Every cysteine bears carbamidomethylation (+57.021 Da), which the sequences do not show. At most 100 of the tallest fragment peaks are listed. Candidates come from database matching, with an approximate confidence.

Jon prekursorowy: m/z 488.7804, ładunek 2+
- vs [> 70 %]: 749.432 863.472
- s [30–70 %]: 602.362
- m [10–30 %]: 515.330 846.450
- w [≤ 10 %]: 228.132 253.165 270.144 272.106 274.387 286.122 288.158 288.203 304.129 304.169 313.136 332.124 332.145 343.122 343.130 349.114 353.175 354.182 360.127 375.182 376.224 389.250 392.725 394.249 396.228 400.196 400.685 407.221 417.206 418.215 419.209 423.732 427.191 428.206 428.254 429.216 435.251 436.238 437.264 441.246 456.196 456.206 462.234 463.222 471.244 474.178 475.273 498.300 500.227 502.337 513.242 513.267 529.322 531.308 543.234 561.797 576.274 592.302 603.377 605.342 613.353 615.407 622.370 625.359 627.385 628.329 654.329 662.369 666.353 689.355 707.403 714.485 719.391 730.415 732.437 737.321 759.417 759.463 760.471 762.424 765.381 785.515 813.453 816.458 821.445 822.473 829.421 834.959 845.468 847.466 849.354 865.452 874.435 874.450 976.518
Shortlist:
- INFSNLLR	0.75
- INFSNILR	0.25
The I/L forms fit the peaks equally well.
Measured neutral mass: 975.546 Da
Annotated peaks, assuming the first: 288.203 y2, 515.330 y4, 602.362 y5, 749.432 y6, 863.472 y7, 228.132 b2, 462.234 b4, 576.274 b5, 689.355 b6, 498.300 y4-NH3, 845.468 y7-H2O, 846.450 y7-NH3, 423.732 y7-NH3²⁺

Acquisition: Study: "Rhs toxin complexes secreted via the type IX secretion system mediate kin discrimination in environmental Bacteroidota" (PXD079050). Source species: Chryseobacterium nematophagum. Enzyme: trypsin. Mass spectrometer: timsTOF HT.